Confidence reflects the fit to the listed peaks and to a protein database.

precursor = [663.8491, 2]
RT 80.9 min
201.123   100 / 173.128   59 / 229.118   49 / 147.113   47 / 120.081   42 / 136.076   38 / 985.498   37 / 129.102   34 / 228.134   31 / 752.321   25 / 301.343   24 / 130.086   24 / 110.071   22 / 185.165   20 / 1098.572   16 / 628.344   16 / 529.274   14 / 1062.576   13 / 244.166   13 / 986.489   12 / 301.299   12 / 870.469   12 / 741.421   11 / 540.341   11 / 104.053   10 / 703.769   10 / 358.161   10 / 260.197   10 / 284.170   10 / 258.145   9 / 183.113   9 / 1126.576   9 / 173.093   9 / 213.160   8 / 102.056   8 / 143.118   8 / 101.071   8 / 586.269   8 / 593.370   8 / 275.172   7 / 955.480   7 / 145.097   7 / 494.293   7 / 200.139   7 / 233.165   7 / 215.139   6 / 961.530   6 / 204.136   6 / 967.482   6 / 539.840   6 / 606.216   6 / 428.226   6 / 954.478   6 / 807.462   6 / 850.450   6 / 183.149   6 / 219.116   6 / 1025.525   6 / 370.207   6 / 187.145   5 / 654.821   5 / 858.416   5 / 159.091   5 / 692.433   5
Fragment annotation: 147.11 is y1 +K | 284.17 is y2 +H | 428.23 is y4 +SG | 529.27 is y5 +T | 628.34 is y6 +V | 741.42 is y7 +L | 870.47 is y8 +E | 985.50 is y9 +D | 1098.57 is y10 +I | 229.12 is b2 +DI | 586.27 is b5 +IDE | 986.49 is b9 | 129.10 is y1-H2O | 130.09 is y1-NH3 | 967.48 is y9-H2O | 1025.53 is b10-H2O | 201.12 is a2 | 185.17 is internal-LV-CO | 213.16 is internal-LV | 358.16 is internal-IDE | 102.06 is Imm-E | 110.07 is Imm-H
Proposed sequence: DIIDELVTSGHK
Reliability: 99%
Also possible: nothing close
Molecular formula: C57H95N15O21
Calculated mass: 1325.6827 Da
Precursor error: +0.7 ppm
Explained intensity: 49%
Bond coverage: 10 of 11
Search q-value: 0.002
Protein: Dystonin (Dst, Q91ZU6)
Protein positions: 5705-5716
Organism: Mus musculus
Neutral mass: 1325.684 Da
Order not fixed by the main ion series: D1-I2

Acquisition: This one is from Mus musculus. Conditions of this sample: strain: C57BL/10J; extract: SDS lysate, MED FASP LysC and trypsin digest. The proteins were cleaved with trypsin. The peptide ions were fragmented by HCD; the mass spectrometer was Q Exactive HF.